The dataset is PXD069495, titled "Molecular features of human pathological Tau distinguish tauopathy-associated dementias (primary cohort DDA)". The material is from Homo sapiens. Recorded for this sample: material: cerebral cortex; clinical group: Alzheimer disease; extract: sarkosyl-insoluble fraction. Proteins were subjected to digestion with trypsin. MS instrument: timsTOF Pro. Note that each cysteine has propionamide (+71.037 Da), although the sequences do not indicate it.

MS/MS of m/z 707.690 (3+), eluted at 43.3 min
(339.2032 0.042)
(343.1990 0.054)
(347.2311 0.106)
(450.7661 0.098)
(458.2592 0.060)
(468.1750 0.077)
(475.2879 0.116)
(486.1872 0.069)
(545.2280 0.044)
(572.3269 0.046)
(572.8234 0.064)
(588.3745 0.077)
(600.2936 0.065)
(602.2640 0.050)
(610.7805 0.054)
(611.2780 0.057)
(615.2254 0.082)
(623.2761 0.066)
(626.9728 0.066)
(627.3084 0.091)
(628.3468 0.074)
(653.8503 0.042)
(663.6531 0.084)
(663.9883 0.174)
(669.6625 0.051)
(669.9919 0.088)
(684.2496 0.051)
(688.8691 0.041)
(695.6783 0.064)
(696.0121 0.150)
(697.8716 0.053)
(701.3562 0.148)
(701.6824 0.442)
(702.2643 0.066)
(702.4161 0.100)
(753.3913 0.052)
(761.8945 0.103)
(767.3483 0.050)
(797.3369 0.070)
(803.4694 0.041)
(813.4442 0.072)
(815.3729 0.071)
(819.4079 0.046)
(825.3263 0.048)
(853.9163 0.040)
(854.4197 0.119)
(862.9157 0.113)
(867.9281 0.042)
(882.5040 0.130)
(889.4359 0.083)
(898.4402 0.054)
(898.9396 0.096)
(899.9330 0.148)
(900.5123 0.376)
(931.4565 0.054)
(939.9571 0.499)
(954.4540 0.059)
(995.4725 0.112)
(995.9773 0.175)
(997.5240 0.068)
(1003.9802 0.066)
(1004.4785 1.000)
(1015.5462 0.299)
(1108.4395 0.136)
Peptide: LQ(-nh3)TASDESYKDPTNIQLSK
Reliability: likely
Measured neutral mass: 2120.048 Da
Fragment assignments:
343.1990,y(6)-NH3++
347.2311,y(3)
450.7661,y(8)++
458.2592,y(4)-NH3
475.2879,y(4)
572.3269,y(10)++
572.8234,y(10)++ M+1
588.3745,y(5)
602.2640,b(11)-H2O++
611.2780,b(11)++
653.8503,y(11)++
669.9919,y(18)+++
688.8691,y(12)-NH3++
701.6824,p-H2O+++
702.4161,y(6)
753.3913,y(13)-NH3++
761.8945,y(13)++
767.3483,b(14)++
797.3369,b(8)-H2O
803.4694,y(7)
815.3729,b(15)-NH3++
819.4079,y(14)++
853.9163,y(15)-H2O++
854.4197,y(15)-NH3++
862.9157,y(15)++
882.5040,y(8)-H2O
889.4359,y(16)-H2O++
898.4402,y(16)++
898.9396,y(16)++ M+1
900.5123,y(8)
939.9571,y(17)-H2O++
995.4725,y(18)-H2O++
995.9773,y(18)-NH3++
997.5240,y(9)-H2O
1004.4785,y(18)++
1015.5462,y(9)